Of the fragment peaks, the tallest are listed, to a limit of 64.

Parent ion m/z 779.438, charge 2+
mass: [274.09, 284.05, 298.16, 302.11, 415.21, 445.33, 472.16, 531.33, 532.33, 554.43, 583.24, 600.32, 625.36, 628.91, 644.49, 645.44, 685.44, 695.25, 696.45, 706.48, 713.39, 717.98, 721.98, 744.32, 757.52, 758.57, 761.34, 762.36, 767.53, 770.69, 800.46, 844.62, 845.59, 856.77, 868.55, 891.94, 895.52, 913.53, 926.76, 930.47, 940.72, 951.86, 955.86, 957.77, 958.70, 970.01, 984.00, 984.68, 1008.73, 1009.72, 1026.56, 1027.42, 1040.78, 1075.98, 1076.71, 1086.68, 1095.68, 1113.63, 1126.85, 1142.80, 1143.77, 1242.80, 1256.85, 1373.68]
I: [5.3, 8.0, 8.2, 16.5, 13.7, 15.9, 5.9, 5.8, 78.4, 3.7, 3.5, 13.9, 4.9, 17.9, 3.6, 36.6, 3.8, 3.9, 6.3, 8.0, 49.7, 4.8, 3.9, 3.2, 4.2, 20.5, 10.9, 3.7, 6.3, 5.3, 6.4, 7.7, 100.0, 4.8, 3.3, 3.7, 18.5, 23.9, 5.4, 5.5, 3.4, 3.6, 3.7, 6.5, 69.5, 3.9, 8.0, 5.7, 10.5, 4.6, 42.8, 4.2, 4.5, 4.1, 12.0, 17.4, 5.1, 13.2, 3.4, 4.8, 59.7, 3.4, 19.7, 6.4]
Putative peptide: DWLGQISLISFLR[Label:13C(6)15N(4)] - 99%
Chemical formula: C67[13C]6H114N14[15N]4O19; Theoretical neutral mass: 1556.8590 Da; Intensity explained: 81%; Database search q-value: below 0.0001; From protein: Tyrosine--tRNA ligase (tyrS, A6QHR2); Protein's organism: Staphylococcus aureus
Fragment annotation:
274.09	a2
284.05	b2-H2O
298.16	y2
302.11	b2
415.21	b3
445.33	y3
472.16	b4
532.33	y4
583.24	b5-NH3
600.32	b5
628.91	y11++
645.44	y5
685.44	a6
696.45	b6-NH3
713.39	b6
721.98	y12++
758.57	y6
800.46	b7
845.59	y7
895.52	b8-H2O
913.53	b8
940.72	y8-H2O
958.70	y8
1008.73	b9-H2O
1026.56	b9
1027.42	b9 isotope
1086.68	y9
1095.68	b10-H2O
1113.63	b10
1143.77	y10
1242.80	b11-H2O
1256.85	y11
1373.68	b12

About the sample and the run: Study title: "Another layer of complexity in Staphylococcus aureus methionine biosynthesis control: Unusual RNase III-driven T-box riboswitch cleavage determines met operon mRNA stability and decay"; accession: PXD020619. The sample was taken from Staphylococcus aureus subsp. aureus str. Newman. Glass-bead lysis, TCEP reduction, iodoacetamide alkylation, tryptic in-solution digest, C18 ZipTip desalting; nanoLC (20 cm C18, 180 min acetonitrile gradient) on Orbitrap Elite/Velos Pro, full scan at 60,000 resolution, top-20 CID MS/MS in ion trap. The protein sample was treated with trypsin for digestion. Fragmentation type: CID. Fragments were measured at unit resolution, so match them within 0.5 m/z.